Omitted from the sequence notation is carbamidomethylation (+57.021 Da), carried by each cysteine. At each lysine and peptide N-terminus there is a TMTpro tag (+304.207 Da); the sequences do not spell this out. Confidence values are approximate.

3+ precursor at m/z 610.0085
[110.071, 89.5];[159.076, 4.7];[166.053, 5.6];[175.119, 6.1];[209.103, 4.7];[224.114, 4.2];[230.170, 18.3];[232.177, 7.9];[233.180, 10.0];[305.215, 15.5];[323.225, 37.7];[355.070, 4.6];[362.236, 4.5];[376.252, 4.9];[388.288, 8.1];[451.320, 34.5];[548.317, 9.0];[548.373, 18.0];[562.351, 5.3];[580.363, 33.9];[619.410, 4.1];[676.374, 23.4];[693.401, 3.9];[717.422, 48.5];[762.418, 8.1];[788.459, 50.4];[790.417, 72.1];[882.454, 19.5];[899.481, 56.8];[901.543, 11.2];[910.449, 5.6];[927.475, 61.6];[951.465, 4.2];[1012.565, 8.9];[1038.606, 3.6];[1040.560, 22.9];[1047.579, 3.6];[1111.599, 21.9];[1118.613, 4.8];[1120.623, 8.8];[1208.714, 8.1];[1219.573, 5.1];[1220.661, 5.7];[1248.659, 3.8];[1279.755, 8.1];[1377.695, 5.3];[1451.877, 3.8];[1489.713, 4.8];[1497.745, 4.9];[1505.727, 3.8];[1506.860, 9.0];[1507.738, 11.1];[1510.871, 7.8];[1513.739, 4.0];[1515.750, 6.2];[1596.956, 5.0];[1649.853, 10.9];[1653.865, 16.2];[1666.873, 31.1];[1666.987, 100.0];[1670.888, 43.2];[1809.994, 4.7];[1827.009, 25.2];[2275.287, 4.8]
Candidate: GWQNHLAHEK
ID confidence: 0.99
Also possible: none found
Modifications: only the fixed ones; Elemental formula: C70[13C]14H128N20[15N]4O21; Intensity explained: 55%; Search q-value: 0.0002; Neutral mass: 1827.004 Da
Explained peaks:
[110.071, 89.5] = immonium H;[159.076, 4.7] = none;[166.053, 5.6] = none;[175.119, 6.1] = none;[209.103, 4.7] = AH internal;[224.114, 4.2] = none;[230.170, 18.3] = none;[232.177, 7.9] = none;[233.180, 10.0] = none;[305.215, 15.5] = whole tag;[323.225, 37.7] = none;[355.070, 4.6] = none;[362.236, 4.5] = b1;[376.252, 4.9] = none;[388.288, 8.1] = none;[451.320, 34.5] = y1;[548.317, 9.0] = b2;[548.373, 18.0] = none;[562.351, 5.3] = y2-H2O;[580.363, 33.9] = y2;[619.410, 4.1] = none;[676.374, 23.4] = b3;[693.401, 3.9] = none;[717.422, 48.5] = y3;[762.418, 8.1] = a4;[788.459, 50.4] = y4;[790.417, 72.1] = b4;[882.454, 19.5] = none;[899.481, 56.8] = a5;[901.543, 11.2] = y5;[910.449, 5.6] = b5-NH3;[927.475, 61.6] = b5;[951.465, 4.2] = none;[1012.565, 8.9] = a6;[1038.606, 3.6] = y6;[1040.560, 22.9] = b6;[1047.579, 3.6] = none;[1111.599, 21.9] = b7;[1118.613, 4.8] = none;[1120.623, 8.8] = none;[1208.714, 8.1] = none;[1219.573, 5.1] = none;[1220.661, 5.7] = a8;[1248.659, 3.8] = b8;[1279.755, 8.1] = none;[1377.695, 5.3] = b9;[1451.877, 3.8] = none;[1489.713, 4.8] = none;[1497.745, 4.9] = none;[1505.727, 3.8] = none;[1506.860, 9.0] = none;[1507.738, 11.1] = none;[1510.871, 7.8] = none;[1513.739, 4.0] = none;[1515.750, 6.2] = none;[1596.956, 5.0] = none;[1649.853, 10.9] = none;[1653.865, 16.2] = none;[1666.873, 31.1] = none;[1666.987, 100.0] = none;[1670.888, 43.2] = none;[1809.994, 4.7] = none;[1827.009, 25.2] = none;[2275.287, 4.8] = none

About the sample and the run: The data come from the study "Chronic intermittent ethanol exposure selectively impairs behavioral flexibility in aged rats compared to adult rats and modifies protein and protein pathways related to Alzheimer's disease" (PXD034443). Sample: Rattus norvegicus. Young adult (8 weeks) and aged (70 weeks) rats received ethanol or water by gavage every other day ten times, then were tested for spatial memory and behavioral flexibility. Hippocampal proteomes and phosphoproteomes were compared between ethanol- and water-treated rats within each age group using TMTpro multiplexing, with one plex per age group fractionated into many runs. Sample conditions: material: hippocampus; time: aged (70 weeks old at start); tmt mix: ethanol gavage and water gavage rats; fraction: 7. The enzyme used for digestion was trypsin. MS instrument: Q Exactive HF.